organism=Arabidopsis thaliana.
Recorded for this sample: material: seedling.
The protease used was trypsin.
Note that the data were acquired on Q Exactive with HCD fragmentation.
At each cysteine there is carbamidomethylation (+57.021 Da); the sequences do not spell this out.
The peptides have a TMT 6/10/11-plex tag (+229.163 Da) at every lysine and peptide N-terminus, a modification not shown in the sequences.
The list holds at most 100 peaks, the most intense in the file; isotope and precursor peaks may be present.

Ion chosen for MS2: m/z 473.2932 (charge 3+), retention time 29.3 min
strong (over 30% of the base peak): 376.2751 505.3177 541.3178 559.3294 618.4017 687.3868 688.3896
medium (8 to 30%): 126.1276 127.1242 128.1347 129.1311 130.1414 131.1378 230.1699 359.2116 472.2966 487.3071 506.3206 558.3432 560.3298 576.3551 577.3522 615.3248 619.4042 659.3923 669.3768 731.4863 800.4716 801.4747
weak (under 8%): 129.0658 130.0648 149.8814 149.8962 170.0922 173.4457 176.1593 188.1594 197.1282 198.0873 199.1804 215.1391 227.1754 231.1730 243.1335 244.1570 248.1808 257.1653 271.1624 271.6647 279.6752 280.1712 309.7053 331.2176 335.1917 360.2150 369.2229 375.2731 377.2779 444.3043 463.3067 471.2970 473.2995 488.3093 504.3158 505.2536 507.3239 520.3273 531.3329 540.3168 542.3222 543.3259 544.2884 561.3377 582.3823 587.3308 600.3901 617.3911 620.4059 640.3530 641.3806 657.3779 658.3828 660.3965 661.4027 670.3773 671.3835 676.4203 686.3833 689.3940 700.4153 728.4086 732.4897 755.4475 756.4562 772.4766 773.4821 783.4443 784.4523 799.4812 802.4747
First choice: ELSQLLEK
Posterior probability: 99%
Monoisotopic mass: 1416.8594 Da
Error: -1.1 ppm
Bond coverage: 6 of 7
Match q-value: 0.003
Observed mass: 1416.858 Da
Stretches of unproven order: L2-S3
Peak identities:
tag reporter: 126.1276
tag reporter: 127.1242
tag reporter: 128.1347
tag reporter: 129.1311
tag reporter: 130.1414
tag reporter: 131.1378
internal LL-CO: 199.1804
internal LE-CO: 215.1391
internal LL: 227.1754
whole tag: 230.1699
whole tag 13C: 231.1730
internal LE: 243.1335
y2-H2O 2+: 244.1570
y3 2+: 309.7053
a1: 331.2176
b1: 359.2116
b1 13C: 360.2150
y1: 376.2751
y1 13C: 377.2779
a2: 444.3043
y2-H2O: 487.3071
y2-H2O 13C: 488.3093
y2: 505.3177
y2 13C: 506.3206
y2 13C2: 507.3239
a3: 531.3329
b3-H2O: 541.3178
b3-H2O 13C: 542.3222
b3-H2O 13C2: 543.3259
b3: 559.3294
b3 13C: 560.3298
b3 13C2: 561.3377
y3-H2O: 600.3901
y3: 618.4017
y3 13C: 619.4042
y3 13C2: 620.4059
a4: 659.3923
a4 13C: 660.3965
a4 13C2: 661.4027
b4-H2O: 669.3768
b4-H2O 13C: 670.3773
b4-H2O 13C2: 671.3835
b4: 687.3868
b4 13C: 688.3896
b4 13C2: 689.3940
y4: 731.4863
y4 13C: 732.4897
a5: 772.4766
a5 13C: 773.4821
b5-NH3: 783.4443
b5-NH3 13C: 784.4523
b5: 800.4716
b5 13C: 801.4747
b5 13C2: 802.4747